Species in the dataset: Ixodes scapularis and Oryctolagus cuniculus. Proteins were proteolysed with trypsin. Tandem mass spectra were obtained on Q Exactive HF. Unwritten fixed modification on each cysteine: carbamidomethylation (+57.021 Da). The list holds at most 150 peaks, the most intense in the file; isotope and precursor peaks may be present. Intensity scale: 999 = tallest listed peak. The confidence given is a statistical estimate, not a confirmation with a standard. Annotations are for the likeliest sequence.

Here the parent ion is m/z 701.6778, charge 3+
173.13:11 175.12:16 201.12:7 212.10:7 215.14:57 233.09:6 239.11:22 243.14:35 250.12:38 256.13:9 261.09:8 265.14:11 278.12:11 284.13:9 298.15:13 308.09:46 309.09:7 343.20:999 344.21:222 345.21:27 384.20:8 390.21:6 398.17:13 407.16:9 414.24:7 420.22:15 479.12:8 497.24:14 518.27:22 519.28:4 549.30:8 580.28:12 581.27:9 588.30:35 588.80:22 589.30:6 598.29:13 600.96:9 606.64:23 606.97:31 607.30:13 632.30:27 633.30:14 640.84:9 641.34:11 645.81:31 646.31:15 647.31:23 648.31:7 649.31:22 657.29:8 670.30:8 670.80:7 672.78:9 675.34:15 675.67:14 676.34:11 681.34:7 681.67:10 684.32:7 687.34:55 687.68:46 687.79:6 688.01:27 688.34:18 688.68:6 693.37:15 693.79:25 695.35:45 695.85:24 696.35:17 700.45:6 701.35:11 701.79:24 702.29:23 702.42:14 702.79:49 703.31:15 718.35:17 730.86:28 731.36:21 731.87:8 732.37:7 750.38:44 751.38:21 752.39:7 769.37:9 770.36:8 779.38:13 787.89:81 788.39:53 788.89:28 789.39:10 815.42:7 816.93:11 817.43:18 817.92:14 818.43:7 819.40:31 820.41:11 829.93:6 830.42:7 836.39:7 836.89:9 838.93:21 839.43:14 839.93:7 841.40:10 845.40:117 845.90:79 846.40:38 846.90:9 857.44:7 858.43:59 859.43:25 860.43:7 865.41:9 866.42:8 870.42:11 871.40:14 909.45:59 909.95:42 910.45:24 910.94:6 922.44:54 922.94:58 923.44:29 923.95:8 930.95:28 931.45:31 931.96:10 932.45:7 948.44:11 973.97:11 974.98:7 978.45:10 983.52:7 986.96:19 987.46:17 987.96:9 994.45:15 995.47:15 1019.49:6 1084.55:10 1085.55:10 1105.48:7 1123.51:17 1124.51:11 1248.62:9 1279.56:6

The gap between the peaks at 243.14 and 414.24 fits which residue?
The difference is 171.10, which corresponds to lysine (K) with carbamylation, residue mass 171.10.

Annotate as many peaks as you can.
175.12 is y(1) | 390.21 is y(3) | 518.27 is y(4) | 647.31 is y(5) | 718.35 is y(6) | 819.40 is y(7) | 948.44 is y(8) | 1019.49 is y(9) | 588.30 is y(10)++ | 645.81 is y(11)++ | 695.35 is y(12)++ | 730.86 is y(13)++ | 787.89 is y(14)++ | 845.40 is y(15)++ | 930.95 is y(16)++ | 995.47 is y(17)++ | 243.14 is b(2) | 414.24 is b(3) | 265.14 is b(4)++ | 1084.55 is b(9) | 779.38 is y(14)-NH3++ | 836.39 is y(15)-H2O++ | 836.89 is y(15)-NH3++ | 922.44 is y(16)-NH3++ | 986.96 is y(17)-NH3++ | 256.13 is b(4)-H2O++ | 215.14 is a(2) | 519.28 is y(4) isotope | 588.80 is y(10)++ isotope | 589.30 is y(10)++ 2nd isotope | 646.31 is y(11)++ isotope | 648.31 is y(5) isotope | 695.85 is y(12)++ isotope | 696.35 is y(12)++ 2nd isotope | 731.36 is y(13)++ isotope | 731.87 is y(13)++ 2nd isotope | 732.37 is y(13)++ 3rd isotope | 788.39 is y(14)++ isotope | 788.89 is y(14)++ 2nd isotope | 789.39 is y(14)++ 3rd isotope | 820.41 is y(7) isotope | 845.90 is y(15)++ isotope | 846.40 is y(15)++ 2nd isotope | 846.90 is y(15)++ 3rd isotope | 922.94 is y(16)-NH3++ isotope | 923.44 is y(16)-NH3++ 2nd isotope | 923.95 is y(16)-NH3++ 3rd isotope | 931.45 is y(16)++ isotope | 931.96 is y(16)++ 2nd isotope | 987.46 is y(17)-NH3++ isotope | 987.96 is y(17)-NH3++ 2nd isotope | 1085.55 is b(9) isotope

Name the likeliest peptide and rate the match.
LEK[Carbamyl]DNAVDRAETAEQQSR
How sure: 85%
Runners-up: [Carbamyl]-LEKDNAVDRAETAEQQSR (5%)

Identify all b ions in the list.
b2, b3, b4 and b9.